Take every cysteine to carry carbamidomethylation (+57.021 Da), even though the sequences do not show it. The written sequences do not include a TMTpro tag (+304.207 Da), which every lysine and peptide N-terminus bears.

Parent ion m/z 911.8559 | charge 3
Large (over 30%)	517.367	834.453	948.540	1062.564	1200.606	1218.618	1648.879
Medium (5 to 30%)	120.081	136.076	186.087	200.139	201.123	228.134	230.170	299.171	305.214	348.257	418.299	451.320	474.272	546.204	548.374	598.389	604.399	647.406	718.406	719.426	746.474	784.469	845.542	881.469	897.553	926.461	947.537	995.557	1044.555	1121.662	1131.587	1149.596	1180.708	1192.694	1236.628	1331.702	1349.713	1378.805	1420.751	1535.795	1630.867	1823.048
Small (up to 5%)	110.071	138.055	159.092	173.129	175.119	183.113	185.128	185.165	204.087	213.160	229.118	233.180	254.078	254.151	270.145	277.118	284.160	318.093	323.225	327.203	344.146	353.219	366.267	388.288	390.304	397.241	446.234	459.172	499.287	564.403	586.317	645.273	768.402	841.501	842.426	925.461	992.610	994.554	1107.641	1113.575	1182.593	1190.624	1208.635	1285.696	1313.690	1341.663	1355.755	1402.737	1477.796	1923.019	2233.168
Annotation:
* 120.08 = immonium F
* 136.08 = immonium Y
* 159.09 = immonium W
* 305.21 = whole tag
* 451.32 = y1
* 598.39 = y2
* 647.41 = b3
* 746.47 = b4
* 784.47 = y3
* 845.54 = b5
* 897.55 = y4
* 992.61 = b6
* 994.55 = y14++
* 1121.66 = b7
* 1180.71 = y7
* 1192.69 = b8
* 1355.76 = b9
* 1378.81 = y9
Assignment: TLQVVFEAYPTPSVLWFK (98%)
Modifications: only the fixed ones
Calculated mass: 2732.5439 Da
Mass error: +0.7 ppm
Share of listed intensity explained: 17%
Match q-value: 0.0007
Neutral mass: 2732.546 Da

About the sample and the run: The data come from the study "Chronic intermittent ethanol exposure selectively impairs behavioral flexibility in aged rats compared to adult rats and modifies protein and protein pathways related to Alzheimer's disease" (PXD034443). The specimen is from Rattus norvegicus. Experimental condition: material: hippocampus; time: aged (70 weeks old at start); tmt mix: ethanol gavage and water gavage rats; fraction: 22. Cleavage enzyme: trypsin. Instrument | Q Exactive HF.